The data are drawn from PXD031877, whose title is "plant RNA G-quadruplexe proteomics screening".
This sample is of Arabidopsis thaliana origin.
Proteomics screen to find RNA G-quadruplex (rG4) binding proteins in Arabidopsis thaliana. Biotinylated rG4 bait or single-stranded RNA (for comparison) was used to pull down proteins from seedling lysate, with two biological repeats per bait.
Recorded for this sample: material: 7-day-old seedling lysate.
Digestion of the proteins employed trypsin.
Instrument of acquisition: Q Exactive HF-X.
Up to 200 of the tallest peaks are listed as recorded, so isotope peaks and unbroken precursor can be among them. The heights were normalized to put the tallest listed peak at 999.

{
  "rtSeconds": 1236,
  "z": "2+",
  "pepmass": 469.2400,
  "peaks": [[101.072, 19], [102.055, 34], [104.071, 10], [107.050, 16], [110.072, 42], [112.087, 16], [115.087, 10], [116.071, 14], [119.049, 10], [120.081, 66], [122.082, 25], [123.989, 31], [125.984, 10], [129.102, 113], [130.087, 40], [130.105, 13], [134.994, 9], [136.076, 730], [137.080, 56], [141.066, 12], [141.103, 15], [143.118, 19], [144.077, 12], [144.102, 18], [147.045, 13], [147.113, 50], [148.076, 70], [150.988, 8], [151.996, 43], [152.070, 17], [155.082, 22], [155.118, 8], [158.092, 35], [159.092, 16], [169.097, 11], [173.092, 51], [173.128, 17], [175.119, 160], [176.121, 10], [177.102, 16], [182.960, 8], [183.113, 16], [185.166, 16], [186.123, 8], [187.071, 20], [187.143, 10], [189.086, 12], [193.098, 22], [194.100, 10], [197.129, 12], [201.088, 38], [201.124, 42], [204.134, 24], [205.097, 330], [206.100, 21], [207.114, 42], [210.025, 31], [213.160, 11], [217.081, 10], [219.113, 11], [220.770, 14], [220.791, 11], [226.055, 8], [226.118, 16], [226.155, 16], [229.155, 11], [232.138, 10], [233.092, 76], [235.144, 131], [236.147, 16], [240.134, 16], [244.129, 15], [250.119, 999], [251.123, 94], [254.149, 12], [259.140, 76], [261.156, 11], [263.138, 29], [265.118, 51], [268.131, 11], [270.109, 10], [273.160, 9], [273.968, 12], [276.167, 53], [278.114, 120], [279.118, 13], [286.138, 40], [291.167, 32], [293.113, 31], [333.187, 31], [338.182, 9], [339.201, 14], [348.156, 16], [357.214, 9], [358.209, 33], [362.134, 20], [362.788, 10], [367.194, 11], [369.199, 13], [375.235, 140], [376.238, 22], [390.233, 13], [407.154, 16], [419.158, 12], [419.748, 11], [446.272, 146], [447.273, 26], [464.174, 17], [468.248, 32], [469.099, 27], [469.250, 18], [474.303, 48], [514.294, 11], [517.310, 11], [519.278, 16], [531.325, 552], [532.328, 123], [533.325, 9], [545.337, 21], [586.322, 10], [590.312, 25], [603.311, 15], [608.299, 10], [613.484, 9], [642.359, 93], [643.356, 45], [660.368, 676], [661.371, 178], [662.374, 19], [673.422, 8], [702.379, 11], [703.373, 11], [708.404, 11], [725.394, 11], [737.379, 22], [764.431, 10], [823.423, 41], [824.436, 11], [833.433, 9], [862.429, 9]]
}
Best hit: (cam)-GYEGVVTR - fair
Observed mass: 936.465 Da
Fragment ions: E immonium at 102.055; R-NH3 immonium at 112.087; Y immonium at 136.076; Y immonium isotope at 137.080; y1-NH3 at 158.092; VT-CO internal at 173.128; y1 at 175.119; y1 isotope at 176.121; VT-H2O internal at 183.113; EG internal at 187.071; VT internal at 201.124; a2 at 250.119; a2 isotope at 251.123; y2-NH3 at 259.140; YE-CO internal at 265.118; EGV-H2O internal at 268.131; y2 at 276.167; b2 at 278.114; b2 isotope at 279.118; EGV internal at 286.138; YE internal at 293.113; GVVT internal at 357.214; y3-NH3 at 358.209; y3 at 375.235; y3 isotope at 376.238; b3 at 407.154; b4 at 464.174; y4 at 474.303; y5-NH3 at 514.294; y5 at 531.325; y5 isotope at 532.328; y6-H2O at 642.359; y6 at 660.368; y6 isotope at 661.371; y6 2nd isotope at 662.374